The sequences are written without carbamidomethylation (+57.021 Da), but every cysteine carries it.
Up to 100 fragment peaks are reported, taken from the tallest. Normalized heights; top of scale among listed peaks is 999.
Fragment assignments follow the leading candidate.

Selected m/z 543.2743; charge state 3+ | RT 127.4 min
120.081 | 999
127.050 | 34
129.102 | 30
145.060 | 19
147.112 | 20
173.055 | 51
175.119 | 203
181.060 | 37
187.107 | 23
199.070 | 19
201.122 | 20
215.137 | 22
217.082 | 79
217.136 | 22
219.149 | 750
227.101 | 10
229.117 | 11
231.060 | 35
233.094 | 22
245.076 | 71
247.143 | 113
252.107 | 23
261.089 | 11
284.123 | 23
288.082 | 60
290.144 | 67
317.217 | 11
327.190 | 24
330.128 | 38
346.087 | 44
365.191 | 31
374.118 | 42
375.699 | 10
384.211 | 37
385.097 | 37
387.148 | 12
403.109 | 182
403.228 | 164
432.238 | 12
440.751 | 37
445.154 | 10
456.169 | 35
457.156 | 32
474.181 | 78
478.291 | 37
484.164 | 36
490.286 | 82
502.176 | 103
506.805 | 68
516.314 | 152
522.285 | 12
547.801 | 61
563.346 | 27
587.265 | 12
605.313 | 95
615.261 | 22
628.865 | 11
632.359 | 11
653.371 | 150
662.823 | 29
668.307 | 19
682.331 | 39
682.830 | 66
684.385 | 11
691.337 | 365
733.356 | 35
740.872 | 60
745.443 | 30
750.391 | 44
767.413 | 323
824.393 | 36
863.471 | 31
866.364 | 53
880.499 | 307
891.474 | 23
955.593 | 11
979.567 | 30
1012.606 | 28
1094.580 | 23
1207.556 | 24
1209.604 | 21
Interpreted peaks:
y(1) 175.119
y(2) 290.144
y(3) 403.228
y(4) 516.314
y(5) 653.371
y(5)²⁺ 327.190
y(6) 767.413
y(6)²⁺ 384.211
y(7) 880.499
y(7)²⁺ 440.751
y(8) 979.567
y(8)²⁺ 490.286
y(9)²⁺ 547.801
y(10)²⁺ 605.313
y(11)²⁺ 662.823
y(12)²⁺ 691.337
y(13)²⁺ 740.872
b(2) 247.143
y(6)-NH3 750.391
y(6)-NH3²⁺ 375.699
y(7)-NH3 863.471
y(7)-NH3²⁺ 432.238
y(12)-H2O²⁺ 682.331
y(12)-NH3²⁺ 682.830
a(2) 219.149
internal GD-CO 145.060
internal GD 173.055
internal LD-CO 201.122
internal LD 229.117
internal DD 231.060
internal NH 252.107
internal GDD 288.082
internal DDV 330.128
internal DDD 346.087
internal LNH 365.191
internal VGDD 387.148
internal GDDD 403.109
internal DDDV 445.154
imm. F 120.081
ID: FVGDDDVLNHILDR
Match probability: 99%
Elemental formula: C71H110N20O24
Monoisotopic mass: 1626.8002 Da
Bonds covered: 13 of 13
Source protein: Origin recognition complex subunit 2 (ORC2, Q13416)
Position in protein: 16-29
Protein's organism: Homo sapiens

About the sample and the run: The sample originates from Homo sapiens. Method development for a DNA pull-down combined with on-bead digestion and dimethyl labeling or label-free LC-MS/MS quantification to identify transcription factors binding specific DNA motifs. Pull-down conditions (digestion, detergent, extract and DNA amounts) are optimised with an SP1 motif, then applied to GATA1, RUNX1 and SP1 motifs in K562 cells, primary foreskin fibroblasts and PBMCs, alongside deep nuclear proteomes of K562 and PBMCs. The sample: strain: K562; treatment: none (nuclear proteome); extract: nuclear extract, FASP digest; method: label-free, SAX fractionation; fraction: SAX pH 3. MS2 fragmentation method: HCD.